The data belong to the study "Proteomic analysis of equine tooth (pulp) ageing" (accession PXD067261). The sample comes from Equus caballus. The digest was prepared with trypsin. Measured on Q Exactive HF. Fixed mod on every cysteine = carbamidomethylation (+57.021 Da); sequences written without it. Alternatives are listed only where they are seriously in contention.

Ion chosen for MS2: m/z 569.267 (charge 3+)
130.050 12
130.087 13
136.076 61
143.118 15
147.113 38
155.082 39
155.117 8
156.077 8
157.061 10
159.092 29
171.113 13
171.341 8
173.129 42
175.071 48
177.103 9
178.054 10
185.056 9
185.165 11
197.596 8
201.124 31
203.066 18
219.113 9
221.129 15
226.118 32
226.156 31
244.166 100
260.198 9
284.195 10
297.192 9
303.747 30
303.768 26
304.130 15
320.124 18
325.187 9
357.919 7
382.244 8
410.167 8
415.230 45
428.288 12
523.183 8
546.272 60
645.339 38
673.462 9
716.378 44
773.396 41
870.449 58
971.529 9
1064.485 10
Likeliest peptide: DSFGDLSNPGAVMGNPK
Match confidence: 0.99
Next best: none
Explained intensity: 67%
Cleavages seen: 9 of 16
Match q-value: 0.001
Source protein: Hemoglobin subunit beta (HBB, P02062)
Cleavage: one end was not made by the enzyme
Matched peaks:
130.050 12 ?
130.087 13 y1-NH3
136.076 61 ?
143.118 15 internal AV-CO
147.113 38 y1
155.082 39 internal PG
155.117 8 ?
156.077 8 ?
157.061 10 ?
159.092 29 ?
171.113 13 internal AV
171.341 8 ?
173.129 42 internal LS-CO
175.071 48 a2
177.103 9 ?
178.054 10 ?
185.056 9 b2-H2O
185.165 11 ?
197.596 8 ?
201.124 31 internal LS
203.066 18 b2
219.113 9 ?
221.129 15 ?
226.118 32 internal PGA
226.156 31 y2-H2O
244.166 100 y2
260.198 9 ?
284.195 10 ?
297.192 9 ?
303.747 30 ?
303.768 26 ?
304.130 15 ?
320.124 18 internal FGD
325.187 9 internal PGAV
357.919 7 ?
382.244 8 ?
410.167 8 ?
415.230 45 y4
428.288 12 ?
523.183 8 ?
546.272 60 y5
645.339 38 y6
673.462 9 ?
716.378 44 y7
773.396 41 y8
870.449 58 y9
971.529 9 ?
1064.485 10 ?